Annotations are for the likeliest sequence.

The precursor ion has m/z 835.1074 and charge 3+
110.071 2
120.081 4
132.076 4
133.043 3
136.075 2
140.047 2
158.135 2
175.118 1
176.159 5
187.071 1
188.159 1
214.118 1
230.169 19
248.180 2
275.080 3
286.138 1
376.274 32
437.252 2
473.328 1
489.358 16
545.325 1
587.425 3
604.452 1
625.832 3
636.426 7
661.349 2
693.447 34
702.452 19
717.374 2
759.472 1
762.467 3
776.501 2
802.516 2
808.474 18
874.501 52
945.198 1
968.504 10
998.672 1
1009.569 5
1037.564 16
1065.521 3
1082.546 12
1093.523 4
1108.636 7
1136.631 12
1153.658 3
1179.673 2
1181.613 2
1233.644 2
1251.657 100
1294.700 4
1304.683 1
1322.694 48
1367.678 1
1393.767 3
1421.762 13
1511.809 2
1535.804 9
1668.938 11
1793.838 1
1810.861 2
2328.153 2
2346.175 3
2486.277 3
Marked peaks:
imm F	120.081
imm C(cam)	133.043
imm Y	136.075
int DA	187.071
int VN	214.118
whole tag	230.169
int NC(cam)	275.080
int VDA	286.138
y1	376.274
y2	489.358
b1	587.425
y3	636.426
y4	693.447
b2	702.452
b3	759.472
y5	808.474
b4	874.501
y6	968.504
a5	1009.569
b5	1037.564
y7-NH3	1065.521
y7	1082.546
a6	1108.636
b6	1136.631
y8	1181.613
b7-H2O	1233.644
b7	1251.657
a8	1294.700
b8-H2O	1304.683
b8	1322.694
y10	1367.678
a9	1393.767
b9	1421.762
b10	1535.804
b12-NH3	1793.838
b12	1810.861
Ranked matches: {"(tmt)-K(tmt)DGDYVDAVNC(cam)N(deam)GFIK(tmt)": "firm, 99%"}
Modifications: a TMT 6/10/11-plex tag on the N-terminus, a TMT 6/10/11-plex tag on K1, carbamidomethylation on C11, deamidation on N12 and a TMT 6/10/11-plex tag on K16
Precursor error: -1.2 ppm
Share of listed intensity explained: 87%
Backbone bonds with an ion: 15 of 15
Protein match: Chitin-binding type-2 domain-containing protein (NEMVEDRAFT_v1g180912, A7RQV4)
Organism: Nematostella vectensis
Precursor neutral mass: 2502.300 Da

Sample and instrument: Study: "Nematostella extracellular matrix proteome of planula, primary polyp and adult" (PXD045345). Species of origin: Nematostella vectensis. The proteins had been digested by trypsin. The experiment used Q Exactive as its mass spectrometer.